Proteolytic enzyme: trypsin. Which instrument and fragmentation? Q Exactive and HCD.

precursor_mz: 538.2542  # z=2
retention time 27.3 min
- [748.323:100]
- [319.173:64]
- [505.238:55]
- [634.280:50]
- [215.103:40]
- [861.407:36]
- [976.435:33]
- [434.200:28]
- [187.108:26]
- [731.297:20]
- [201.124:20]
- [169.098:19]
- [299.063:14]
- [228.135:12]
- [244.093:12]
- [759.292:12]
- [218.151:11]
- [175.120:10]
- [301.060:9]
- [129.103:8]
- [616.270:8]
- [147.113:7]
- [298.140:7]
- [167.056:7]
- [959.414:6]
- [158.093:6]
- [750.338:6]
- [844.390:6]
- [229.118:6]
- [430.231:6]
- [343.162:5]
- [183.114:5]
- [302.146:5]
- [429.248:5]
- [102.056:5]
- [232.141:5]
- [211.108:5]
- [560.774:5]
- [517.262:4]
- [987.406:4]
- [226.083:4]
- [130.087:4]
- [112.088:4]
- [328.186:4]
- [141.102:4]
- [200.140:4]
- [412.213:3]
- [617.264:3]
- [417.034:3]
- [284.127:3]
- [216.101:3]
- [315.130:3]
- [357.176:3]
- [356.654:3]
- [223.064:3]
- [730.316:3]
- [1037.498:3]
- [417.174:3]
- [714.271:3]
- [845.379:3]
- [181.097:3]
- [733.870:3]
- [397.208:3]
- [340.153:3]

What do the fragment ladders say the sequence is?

The 2+ precursor at m/z 538.2542 corresponds to a neutral mass of 1074.494 Da.

y ladder from the C-terminus, baseline water + proton = 19.018:
y1 175.120: +156.102 = R
y2 232.141: +57.021 = G
y3 319.173: +87.032 = S
y4 434.200: +115.027 = D
y5 505.238: +71.038 = A
y6 634.280: +129.042 = E
y7 748.323: +114.043 = N
y8 861.407: +113.084 = L/I
y9 976.435: +115.028 = D
Final y -> MH+: 99.07 = V

The b series is read from the N-terminus and starts from a proton (1.007):
b2 215.103: +214.096 = perhaps D + V (order unknown)
b3 328.186: +113.083 = L/I

VDINEADSGR matches; calculated mass 1074.494 Da. Note that the steps do not separate L from I.

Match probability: 99%
Assigned peaks:
102.056: immonium E
112.088: immonium R-17
158.093: y1-17
175.120: y1
187.108: a2
200.140: int(IN-28)
201.124: int(DI-28)
215.103: b2
226.083: int(NE-18)
228.135: int(IN)
229.118: int(DI)
232.141: y2
244.093: int(NE)
302.146: y3-17
315.130: int(NEA)
319.173: y3
328.186: b3
343.162: int(DIN)
357.176: int(INE)
417.174: y4-17
434.200: y4
505.238: y5
616.270: y6-18
634.280: y6
730.316: y7-18
731.297: y7-17
748.323: y7
861.407: y8
959.414: y9-17
976.435: y9